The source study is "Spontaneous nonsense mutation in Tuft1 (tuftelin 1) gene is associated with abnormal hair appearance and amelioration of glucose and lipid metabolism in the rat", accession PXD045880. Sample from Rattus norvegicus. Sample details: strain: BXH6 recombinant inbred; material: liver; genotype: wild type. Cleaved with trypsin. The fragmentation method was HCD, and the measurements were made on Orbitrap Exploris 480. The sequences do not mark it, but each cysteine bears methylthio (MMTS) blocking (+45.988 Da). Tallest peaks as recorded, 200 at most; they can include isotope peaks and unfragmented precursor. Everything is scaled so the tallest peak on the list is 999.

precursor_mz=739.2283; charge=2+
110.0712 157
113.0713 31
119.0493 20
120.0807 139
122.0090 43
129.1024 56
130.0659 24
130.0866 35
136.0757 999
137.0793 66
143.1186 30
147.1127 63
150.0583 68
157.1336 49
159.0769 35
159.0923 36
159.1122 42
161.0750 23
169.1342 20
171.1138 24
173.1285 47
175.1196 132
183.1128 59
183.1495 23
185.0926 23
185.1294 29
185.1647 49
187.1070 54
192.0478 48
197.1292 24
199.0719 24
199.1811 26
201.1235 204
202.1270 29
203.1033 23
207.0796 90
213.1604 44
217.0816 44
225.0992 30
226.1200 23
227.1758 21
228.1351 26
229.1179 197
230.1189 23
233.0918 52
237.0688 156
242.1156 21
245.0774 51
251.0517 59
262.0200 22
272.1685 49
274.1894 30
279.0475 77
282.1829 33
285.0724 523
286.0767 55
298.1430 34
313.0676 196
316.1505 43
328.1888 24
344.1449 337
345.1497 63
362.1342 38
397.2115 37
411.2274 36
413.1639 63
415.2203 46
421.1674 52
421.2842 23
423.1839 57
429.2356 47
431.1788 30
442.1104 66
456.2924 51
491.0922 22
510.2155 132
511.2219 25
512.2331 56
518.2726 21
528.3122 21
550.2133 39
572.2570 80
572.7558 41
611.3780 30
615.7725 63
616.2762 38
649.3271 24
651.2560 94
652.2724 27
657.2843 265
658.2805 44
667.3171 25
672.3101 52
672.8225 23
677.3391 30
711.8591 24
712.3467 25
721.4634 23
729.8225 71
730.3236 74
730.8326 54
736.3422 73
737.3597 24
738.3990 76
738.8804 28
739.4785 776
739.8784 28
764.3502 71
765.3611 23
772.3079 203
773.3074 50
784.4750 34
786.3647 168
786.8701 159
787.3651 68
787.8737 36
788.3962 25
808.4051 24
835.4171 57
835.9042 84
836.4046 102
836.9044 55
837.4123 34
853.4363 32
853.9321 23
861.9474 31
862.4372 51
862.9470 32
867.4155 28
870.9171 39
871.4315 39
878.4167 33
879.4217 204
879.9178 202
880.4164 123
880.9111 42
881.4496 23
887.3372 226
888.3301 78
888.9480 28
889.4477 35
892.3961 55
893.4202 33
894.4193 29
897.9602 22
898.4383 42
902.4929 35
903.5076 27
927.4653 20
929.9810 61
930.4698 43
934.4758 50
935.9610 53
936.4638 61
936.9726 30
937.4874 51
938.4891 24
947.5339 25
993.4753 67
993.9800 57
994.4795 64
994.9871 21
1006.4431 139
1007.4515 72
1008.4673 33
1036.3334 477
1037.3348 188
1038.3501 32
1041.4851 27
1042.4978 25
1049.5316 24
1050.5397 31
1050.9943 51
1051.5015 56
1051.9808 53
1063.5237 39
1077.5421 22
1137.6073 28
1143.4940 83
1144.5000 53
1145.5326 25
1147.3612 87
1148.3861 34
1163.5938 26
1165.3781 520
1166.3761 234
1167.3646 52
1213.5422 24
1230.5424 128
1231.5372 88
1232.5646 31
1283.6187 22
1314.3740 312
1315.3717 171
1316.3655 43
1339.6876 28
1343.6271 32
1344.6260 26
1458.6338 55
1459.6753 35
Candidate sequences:
#1 YCECDDFSCVR, 0.99
PTMs: only the fixed ones | Monoisotopic mass: 1476.4311 Da | Precursor mass error: +7.4 ppm | Cleavages seen: 10 of 10 | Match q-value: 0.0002 | Source protein: Integrin beta-3 (Itgb3, Q8R2H2) | Protein's organism: Rattus norvegicus
Fragment matches: imm(F) 120.0807, imm(Y) 136.0757, imm(Y) isotope 137.0793, y1+ 175.1196, CE-CO internal 251.0517, y2+ 274.1894, CE internal 279.0475, a2+ 285.0724, a2+ isotope 286.0767, b2+ 313.0676, y3+ 423.1839, b3+ 442.1104, y4+ 510.2155, y4+ isotope 511.2219, y5+ 657.2843, y6+ 772.3079, y6+ isotope 773.3074, y7+ 887.3372, y8+ 1036.3334, y8+ isotope 1037.3348, y9-H2O+ 1147.3612, y9+ 1165.3781, y9+ isotope 1166.3761, y10+ 1314.3740, y10+ isotope 1315.3717, y10+ 2nd isotope 1316.3655